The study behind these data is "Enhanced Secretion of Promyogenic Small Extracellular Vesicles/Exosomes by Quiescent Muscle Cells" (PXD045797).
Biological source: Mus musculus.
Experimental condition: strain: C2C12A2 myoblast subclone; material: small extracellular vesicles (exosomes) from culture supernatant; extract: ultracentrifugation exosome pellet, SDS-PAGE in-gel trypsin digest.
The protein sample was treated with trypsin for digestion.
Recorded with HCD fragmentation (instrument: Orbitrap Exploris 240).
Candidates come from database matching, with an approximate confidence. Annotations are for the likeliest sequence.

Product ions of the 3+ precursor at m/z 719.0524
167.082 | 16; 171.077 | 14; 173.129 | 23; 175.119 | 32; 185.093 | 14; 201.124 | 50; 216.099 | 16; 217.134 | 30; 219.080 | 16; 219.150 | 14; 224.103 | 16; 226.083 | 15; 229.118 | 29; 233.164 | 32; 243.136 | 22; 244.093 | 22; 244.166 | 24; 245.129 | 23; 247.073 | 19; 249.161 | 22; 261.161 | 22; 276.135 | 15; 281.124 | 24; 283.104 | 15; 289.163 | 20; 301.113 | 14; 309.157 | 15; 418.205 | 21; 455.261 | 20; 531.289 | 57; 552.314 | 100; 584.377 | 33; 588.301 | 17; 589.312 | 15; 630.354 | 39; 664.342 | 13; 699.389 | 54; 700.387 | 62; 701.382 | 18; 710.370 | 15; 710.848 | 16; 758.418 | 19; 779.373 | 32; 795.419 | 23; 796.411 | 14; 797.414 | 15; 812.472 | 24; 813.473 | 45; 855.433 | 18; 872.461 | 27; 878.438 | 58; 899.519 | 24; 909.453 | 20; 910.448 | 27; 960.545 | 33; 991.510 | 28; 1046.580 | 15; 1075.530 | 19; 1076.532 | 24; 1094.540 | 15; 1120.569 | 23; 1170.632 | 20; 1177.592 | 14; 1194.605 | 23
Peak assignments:
ion	m/z
y1	175.119
y2	289.163
y3	418.205
LNQV internal	455.261
y4	531.289
y5	630.354
b12 2+	699.389
b6	700.387
y6	758.418
b7	813.473
y7-NH3	855.433
y7	872.461
b10	1170.632
Best match: LKEEISLLEDLNQVIENR (confidence 90%)
PTMs: none | Elemental formula: C93H159N25O33 | Calculated monoisotopic mass: 2154.1532 Da | Precursor mass error: -8.3 ppm | Bonds covered: 10 of 17 | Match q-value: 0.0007 | Species: Mus musculus | Stretches of unproven order: L1-S6, L8-D10